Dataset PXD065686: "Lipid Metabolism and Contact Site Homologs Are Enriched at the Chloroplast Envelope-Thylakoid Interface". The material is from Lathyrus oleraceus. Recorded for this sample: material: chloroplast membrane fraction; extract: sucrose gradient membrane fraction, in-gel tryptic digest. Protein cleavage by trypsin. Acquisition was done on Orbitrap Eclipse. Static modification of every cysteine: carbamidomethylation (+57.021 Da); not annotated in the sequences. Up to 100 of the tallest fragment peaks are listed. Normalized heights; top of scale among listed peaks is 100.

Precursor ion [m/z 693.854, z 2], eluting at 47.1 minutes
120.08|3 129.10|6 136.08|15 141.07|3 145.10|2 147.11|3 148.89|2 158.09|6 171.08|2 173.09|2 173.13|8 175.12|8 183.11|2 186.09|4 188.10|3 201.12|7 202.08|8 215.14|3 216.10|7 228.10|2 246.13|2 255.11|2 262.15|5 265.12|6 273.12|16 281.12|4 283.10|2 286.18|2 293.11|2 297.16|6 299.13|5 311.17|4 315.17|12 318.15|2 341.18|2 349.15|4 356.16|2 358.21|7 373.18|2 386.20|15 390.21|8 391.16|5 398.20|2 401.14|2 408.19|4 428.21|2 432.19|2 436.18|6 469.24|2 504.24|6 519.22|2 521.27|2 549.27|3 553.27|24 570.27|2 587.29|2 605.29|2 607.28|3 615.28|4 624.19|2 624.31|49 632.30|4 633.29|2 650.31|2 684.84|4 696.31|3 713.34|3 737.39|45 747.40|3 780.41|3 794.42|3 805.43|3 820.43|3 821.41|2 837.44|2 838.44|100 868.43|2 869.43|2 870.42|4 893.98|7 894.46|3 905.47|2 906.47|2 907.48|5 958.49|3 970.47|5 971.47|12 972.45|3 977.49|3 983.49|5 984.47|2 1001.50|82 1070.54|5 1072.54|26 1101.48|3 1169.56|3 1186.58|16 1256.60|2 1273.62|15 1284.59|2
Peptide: ISNAYTLAYQSR
P(correct): 0.99
Calculated monoisotopic mass: 1385.6939 Da
Matched intensity: 76%
Bond coverage: 11 of 11
Observed mass: 1385.693 Da
Stretches of unproven order: none
Ions assigned:
136.08,imm(Y)
158.09,y1-17
173.13,a2
175.12,y1
183.11,b2-18
186.09,NA internal
188.10,QS-28 internal
201.12,b2
202.08,SN internal
215.14,TL internal
216.10,QS internal
255.11,SNA-18 internal
262.15,y2
265.12,YT internal
273.12,SNA internal
286.18,TLA internal
297.16,b3-18
315.17,b3
349.15,NAY internal
358.21,a4
373.18,y3-17
386.20,b4
390.21,y3
436.18,SNAY internal
521.27,a5
549.27,b5
553.27,y4
607.28,y5-17
624.31,y5
632.30,b6-18
633.29,b6-17
650.31,b6
737.39,y6
820.43,y7-18
821.41,y7-17
838.44,y7
983.49,y8-18
984.47,y8-17
1001.50,y8
1072.54,y9
1169.56,y10-17
1186.58,y10
1256.60,y11-17
1273.62,y11